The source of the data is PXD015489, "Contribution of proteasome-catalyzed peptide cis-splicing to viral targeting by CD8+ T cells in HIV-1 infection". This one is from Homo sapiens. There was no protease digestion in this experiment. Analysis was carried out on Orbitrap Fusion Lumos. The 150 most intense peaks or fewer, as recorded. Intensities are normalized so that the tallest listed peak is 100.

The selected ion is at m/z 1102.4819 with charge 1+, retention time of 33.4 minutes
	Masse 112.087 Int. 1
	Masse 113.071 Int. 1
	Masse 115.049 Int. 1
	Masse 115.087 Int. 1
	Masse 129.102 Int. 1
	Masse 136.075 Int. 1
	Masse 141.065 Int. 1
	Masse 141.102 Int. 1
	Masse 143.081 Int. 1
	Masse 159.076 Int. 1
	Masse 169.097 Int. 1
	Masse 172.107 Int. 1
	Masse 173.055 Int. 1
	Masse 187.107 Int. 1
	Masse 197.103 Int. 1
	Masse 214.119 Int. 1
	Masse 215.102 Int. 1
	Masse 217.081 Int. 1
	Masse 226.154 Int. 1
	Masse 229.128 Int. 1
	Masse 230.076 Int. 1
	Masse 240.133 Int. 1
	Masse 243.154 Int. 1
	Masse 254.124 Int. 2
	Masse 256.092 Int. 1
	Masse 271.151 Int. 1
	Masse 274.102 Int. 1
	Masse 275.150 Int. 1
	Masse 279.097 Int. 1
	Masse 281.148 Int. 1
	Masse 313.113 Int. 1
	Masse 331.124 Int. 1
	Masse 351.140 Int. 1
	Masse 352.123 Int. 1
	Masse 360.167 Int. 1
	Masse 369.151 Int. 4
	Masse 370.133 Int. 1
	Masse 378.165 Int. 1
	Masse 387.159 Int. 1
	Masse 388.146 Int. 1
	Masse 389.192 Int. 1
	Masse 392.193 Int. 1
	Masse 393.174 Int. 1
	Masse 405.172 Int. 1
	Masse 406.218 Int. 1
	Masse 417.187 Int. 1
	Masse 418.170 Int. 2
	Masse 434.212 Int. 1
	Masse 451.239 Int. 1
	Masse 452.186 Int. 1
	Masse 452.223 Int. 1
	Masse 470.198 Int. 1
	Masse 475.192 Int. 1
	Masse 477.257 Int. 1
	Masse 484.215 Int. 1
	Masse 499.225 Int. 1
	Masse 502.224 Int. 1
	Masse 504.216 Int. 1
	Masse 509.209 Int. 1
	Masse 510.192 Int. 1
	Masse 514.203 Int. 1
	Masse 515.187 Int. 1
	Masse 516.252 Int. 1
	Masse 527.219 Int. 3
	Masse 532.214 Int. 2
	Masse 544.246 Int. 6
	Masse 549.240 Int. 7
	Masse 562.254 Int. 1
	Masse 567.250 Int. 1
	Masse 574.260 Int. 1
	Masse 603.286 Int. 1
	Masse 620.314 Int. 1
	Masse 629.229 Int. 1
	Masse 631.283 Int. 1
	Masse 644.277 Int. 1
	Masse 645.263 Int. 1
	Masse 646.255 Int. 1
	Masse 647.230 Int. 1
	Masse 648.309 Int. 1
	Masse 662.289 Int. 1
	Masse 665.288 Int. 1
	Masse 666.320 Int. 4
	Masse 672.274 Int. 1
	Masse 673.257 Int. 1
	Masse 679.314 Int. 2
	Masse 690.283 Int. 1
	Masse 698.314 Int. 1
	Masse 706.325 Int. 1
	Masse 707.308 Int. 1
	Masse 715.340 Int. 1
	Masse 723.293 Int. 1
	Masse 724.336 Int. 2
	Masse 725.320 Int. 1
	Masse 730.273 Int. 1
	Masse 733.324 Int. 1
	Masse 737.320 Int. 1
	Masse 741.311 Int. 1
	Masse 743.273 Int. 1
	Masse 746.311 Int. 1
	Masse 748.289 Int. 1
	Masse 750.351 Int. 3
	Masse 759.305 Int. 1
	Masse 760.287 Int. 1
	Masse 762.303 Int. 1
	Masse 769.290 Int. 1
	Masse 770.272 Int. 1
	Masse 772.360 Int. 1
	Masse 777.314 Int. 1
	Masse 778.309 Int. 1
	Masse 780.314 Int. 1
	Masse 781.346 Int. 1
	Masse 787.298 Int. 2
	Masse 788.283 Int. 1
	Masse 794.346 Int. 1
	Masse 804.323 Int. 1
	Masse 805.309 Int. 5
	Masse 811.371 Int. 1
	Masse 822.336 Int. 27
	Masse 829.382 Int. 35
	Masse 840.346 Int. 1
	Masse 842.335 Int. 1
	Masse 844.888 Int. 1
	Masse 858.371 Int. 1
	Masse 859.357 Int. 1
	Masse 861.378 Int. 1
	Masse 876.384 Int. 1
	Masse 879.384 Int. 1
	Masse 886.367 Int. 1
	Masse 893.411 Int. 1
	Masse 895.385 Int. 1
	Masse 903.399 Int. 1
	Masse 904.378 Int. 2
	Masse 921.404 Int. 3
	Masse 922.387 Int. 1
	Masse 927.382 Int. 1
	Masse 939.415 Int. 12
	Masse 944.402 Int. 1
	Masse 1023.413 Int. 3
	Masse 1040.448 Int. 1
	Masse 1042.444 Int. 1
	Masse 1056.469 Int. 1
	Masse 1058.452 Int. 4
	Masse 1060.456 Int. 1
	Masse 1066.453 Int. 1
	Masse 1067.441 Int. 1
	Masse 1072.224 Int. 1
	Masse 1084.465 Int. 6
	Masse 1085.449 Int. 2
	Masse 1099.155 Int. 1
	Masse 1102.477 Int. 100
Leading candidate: GTDGGRYDVY
Match probability: 99%
Alternatives: nothing close
Modifications: none; Backbone bonds with an ion: 8 of 9; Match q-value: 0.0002
Fragment assignments: y2 281.148, y5 715.340, y6 772.360, y7 829.382, y8 944.402, b2 159.076, b3 274.102, b4 331.124, b5 388.146, b6 544.246, b7 707.308, b8 822.336, b9 921.404, y3-H2O 378.165, y5-NH3 698.314, y7-H2O 811.371, y8-NH3 927.382, b5-H2O 370.133, b6-NH3 527.219, b7-NH3 690.283, b8-H2O 804.323, b8-NH3 805.309, b9-H2O 903.399, b9-NH3 904.378, a6 516.252, a7 679.314, a8 794.346, a9 893.411, parent-H2O 1084.465, parent-NH3 1085.449, parent 1102.477, int GG 115.049, int DG 173.055, int DV-CO 187.107, int DV 215.102, int TD 217.081, int DGG 230.076, int GGR 271.151, int YD 279.097, int GGRY 434.212, imm(R-NH3) 112.087, imm(Y) 136.075